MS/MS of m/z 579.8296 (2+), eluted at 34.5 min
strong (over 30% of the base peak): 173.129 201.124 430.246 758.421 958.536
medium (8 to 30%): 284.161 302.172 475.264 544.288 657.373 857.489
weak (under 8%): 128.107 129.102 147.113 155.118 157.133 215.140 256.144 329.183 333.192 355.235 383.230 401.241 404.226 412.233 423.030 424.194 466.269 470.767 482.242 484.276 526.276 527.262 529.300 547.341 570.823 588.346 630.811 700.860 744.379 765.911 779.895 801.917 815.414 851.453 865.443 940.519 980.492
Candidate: TVTVTLNPWK
Conf.: 99%
PTMs: none | Elemental formula: C54H87N13O15 | Organism: Ferrimicrobium acidiphilum | Residues the ladder does not order: T1-V2
Matched peaks:
m/z 129.102: y1-H2O
m/z 147.113: y1
m/z 173.129: a2
m/z 201.124: b2
m/z 215.140: internal TL
m/z 284.161: b3-H2O
m/z 302.172: b3
m/z 329.183: internal TLN
m/z 333.192: y2
m/z 383.230: b4-H2O
m/z 401.241: b4
m/z 412.233: y3-H2O
m/z 430.246: y3
m/z 470.767: y8-H2O++
m/z 484.276: b5-H2O
m/z 526.276: y4-H2O
m/z 527.262: y4-NH3
m/z 544.288: y4
m/z 570.823: parent-H2O++
m/z 657.373: y5
m/z 758.421: y6
m/z 857.489: y7
m/z 940.519: y8-H2O
m/z 958.536: y8

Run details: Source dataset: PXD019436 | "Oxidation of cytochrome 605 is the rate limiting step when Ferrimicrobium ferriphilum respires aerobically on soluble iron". The sample was taken from Ferrimicrobium acidiphilum DSM 19497. Conditions of this sample: strain: DSM 19497; material: cells. Protease used: trypsin. Spectra were recorded on Orbitrap Fusion using HCD fragmentation.